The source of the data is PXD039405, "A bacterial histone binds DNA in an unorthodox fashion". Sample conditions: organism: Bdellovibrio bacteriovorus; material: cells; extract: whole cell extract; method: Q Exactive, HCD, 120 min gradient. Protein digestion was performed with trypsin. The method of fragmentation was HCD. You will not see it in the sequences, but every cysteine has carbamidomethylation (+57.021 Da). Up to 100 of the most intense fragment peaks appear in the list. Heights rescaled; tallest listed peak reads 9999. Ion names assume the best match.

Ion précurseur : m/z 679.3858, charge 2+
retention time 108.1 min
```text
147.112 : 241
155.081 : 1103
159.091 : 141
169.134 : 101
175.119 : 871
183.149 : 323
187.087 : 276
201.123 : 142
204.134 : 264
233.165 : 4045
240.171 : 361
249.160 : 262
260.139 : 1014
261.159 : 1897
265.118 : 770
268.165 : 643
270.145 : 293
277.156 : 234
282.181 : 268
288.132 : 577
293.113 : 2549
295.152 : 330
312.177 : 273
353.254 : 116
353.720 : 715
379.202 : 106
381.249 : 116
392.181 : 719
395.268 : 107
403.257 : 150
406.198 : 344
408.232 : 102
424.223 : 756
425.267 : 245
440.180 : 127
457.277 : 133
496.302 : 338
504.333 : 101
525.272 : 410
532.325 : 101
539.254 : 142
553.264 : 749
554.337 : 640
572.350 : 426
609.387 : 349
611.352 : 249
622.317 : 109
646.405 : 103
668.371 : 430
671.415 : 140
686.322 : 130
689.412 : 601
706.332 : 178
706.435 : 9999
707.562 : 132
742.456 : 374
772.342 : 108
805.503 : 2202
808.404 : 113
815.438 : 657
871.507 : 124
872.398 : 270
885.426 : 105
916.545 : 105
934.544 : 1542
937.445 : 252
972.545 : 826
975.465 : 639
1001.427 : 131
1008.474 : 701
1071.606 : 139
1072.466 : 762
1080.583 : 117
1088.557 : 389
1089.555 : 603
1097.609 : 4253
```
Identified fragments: 175.119 y1, 233.165 a2, 249.160 int. IY-CO, 261.159 b2, 265.118 int. YE-CO, 277.156 int. IY, 282.181 int. PLA, 293.113 int. YE, 295.152 y2-NH3, 312.177 y2, 353.720 y6²⁺, 381.249 int. VPLA, 392.181 int. YEV, 395.268 int. PLAL, 403.257 y7²⁺, 406.198 int. IYE, 408.232 y3-NH3, 424.223 b3, 425.267 y3, 496.302 y4, 525.272 a4, 532.325 int. PLALH, 553.264 b4, 609.387 y5, 689.412 y6-NH3, 706.435 y6, 805.503 y7, 916.545 y8-H2O, 934.544 y8, 1080.583 y9-NH3, 1097.609 y9
Potential peptides:
  FIYEVPLALHR - 0.99
Calculated mass: 1356.7554 Da | Explained intensity: 70% | Cleavages seen: 9 of 10 | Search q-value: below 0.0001 | Observed mass: 1356.757 Da | Order not shown by the fragments: F1-I2
Further peaks fit a co-eluting peptide: SSLVTEAVGAGLVR [z=2] - 572.350 y6, 671.415 y7, 742.456 y8, 972.545 y10